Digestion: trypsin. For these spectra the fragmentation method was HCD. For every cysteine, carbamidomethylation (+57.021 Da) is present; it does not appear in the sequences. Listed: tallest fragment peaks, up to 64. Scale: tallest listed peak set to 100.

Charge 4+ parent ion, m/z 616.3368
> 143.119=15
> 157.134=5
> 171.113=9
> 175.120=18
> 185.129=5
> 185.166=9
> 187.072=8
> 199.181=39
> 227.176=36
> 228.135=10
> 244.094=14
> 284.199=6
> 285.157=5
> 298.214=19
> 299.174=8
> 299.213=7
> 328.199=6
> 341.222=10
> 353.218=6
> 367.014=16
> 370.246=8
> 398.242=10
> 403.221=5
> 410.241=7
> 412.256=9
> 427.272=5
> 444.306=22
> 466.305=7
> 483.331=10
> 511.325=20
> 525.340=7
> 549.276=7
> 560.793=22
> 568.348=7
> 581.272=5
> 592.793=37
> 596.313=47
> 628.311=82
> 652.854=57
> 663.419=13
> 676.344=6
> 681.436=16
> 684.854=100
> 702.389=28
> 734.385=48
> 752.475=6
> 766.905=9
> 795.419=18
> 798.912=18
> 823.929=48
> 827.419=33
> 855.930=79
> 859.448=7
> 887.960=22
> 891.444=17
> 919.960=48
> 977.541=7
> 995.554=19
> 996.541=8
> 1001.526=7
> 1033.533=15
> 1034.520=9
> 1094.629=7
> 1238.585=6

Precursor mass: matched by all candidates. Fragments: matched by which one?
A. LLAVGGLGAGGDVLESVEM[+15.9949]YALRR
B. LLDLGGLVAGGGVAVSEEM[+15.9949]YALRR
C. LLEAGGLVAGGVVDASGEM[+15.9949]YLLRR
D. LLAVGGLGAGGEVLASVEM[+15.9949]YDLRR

Which one? D, LLAVGGLGAGGEVLASVEM[+15.9949]YDLRR. Per candidate, the matched b and y ions number 13 for A, 3 for B, 4 for C and 20 for D.

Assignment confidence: 99%
Assigned peaks: 175.120 is y1 | 444.306 is y3 | 549.276 is y8^2 | 592.793 is y9^2 | 628.311 is y10^2 | 684.854 is y11^2 | 734.385 is y12^2 | 798.912 is y13^2 | 827.419 is y14^2 | 855.930 is y15^2 | 891.444 is y16^2 | 919.960 is y17^2 | 1033.533 is y20^2 | 227.176 is b2 | 298.214 is b3 | 511.325 is b6 | 681.436 is b8 | 752.475 is b9 | 995.554 is b12 | 1094.629 is b13 | 560.793 is y9-64^2 | 1238.585 is y10-17 | 596.313 is y10-64^2 | 652.854 is y11-64^2 | 676.344 is y11-17^2 | 702.389 is y12-64^2 | 766.905 is y13-64^2 | 795.419 is y14-64^2 | 823.929 is y15-64^2 | 859.448 is y16-64^2 | 887.960 is y17-64^2 | 1001.526 is y20-64^2 | 663.419 is b8-18 | 977.541 is b12-18 | 199.181 is a2 | 483.331 is a6 | 143.119 is internal-AV-28 | 157.134 is internal-LA-28 | 171.113 is internal-AV | 185.129 is internal-LA | 187.072 is internal-GE | 228.135 is internal-AVG | 244.094 is internal-GGE | 284.199 is internal-LAV | 285.157 is internal-AVGG | 299.174 is internal-GLGA | 341.222 is internal-LAVG